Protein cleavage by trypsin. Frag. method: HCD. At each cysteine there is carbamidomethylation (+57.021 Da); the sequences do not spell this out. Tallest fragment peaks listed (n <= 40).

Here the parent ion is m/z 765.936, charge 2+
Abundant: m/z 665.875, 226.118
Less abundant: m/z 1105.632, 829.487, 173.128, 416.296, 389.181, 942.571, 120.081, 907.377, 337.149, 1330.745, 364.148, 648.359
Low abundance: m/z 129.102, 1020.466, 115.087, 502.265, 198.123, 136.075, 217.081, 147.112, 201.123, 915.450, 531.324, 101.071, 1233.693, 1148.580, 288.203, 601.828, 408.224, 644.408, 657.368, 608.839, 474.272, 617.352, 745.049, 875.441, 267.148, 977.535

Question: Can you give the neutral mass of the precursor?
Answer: Take the m/z, subtract 1.00728, multiply what remains by 2, and you get 1529.857 Da.

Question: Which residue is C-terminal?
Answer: Lysine [K].

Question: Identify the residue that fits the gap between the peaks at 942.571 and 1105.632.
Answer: It works out to 163.061, which fits tyrosine (Y) (residue mass 163.063).

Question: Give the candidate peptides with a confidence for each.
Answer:
* SIPQYLGQLDIRK, confident, 99%

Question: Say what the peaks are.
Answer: Q immonium at 101.07 | y1-H2O at 129.10 | Y immonium at 136.08 | y1 at 147.11 | a2 at 173.13 | int. PQ-CO at 198.12 | b2 at 201.12 | int. PQ at 226.12 | int. PQY at 389.18 | b4-H2O at 408.22 | y3 at 416.30 | int. IPQY at 502.27 | y4 at 531.32 | y10-NH3++ at 608.84 | y10++ at 617.35 | y5 at 644.41 | y11-NH3++ at 657.37 | y11++ at 665.88 | y7 at 829.49 | y8 at 942.57 | y9 at 1105.63 | y10 at 1233.69 | y11 at 1330.75

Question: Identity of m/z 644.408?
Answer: It is y5 at m/z 644.408: the last 5 residues (LDIRK), charge 1+.

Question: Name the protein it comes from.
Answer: Armadillo repeat-containing protein 12 (ARMC12, Q5T9G4), residues 4 to 16.